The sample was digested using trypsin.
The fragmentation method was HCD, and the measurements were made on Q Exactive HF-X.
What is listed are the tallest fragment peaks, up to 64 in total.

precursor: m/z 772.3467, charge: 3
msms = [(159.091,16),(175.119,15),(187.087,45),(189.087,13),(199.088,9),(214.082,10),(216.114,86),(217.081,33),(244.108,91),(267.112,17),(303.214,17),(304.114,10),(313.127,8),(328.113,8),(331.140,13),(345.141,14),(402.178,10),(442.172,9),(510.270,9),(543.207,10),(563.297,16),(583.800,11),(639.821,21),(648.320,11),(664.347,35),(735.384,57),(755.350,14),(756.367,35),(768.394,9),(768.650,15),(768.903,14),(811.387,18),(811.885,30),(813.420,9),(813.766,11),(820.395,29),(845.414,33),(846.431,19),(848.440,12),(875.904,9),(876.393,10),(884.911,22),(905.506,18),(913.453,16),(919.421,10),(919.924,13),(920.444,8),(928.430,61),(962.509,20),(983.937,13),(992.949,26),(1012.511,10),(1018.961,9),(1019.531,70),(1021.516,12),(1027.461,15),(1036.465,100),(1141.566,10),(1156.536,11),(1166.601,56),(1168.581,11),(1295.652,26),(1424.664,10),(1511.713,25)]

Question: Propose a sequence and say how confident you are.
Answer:
- GWSESEQSEEFGGGIATMERK: 0.99

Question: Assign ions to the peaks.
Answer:
mz,ion
159.09,imm(W)
189.09,int(SE-CO)
216.11,a2
217.08,int(SE)
244.11,b2
303.21,y2
304.11,int(SES)
313.13,b3-H2O
331.14,b3
345.14,int(SEQ)
442.17,b4-H2O
510.27,y10^2
563.30,y4
583.80,y11^2
648.32,y12^2
664.35,y5
735.38,y6
756.37,y14^2
811.39,y15-H2O^2
811.89,y15-NH3^2
820.40,y15^2
875.90,y16-H2O^2
876.39,y16-NH3^2
884.91,y16^2
919.42,y17-H2O^2
919.92,y17-NH3^2
928.43,y17^2
962.51,y9
983.94,y18-H2O^2
992.95,y18^2
1019.53,y10
1027.46,y19-H2O^2
1036.47,y19^2
1166.60,y11
1295.65,y12
1511.71,y14

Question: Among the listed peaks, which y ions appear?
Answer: y2, y4, y5, y6, y9, y10, y11, y12, y14, y15, y16, y17, y18 and y19.

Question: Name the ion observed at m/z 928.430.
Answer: That peak, m/z 928.430, is y17^2: the last 17 residues (SEQSEEFGGGIATMERK), charge 2+.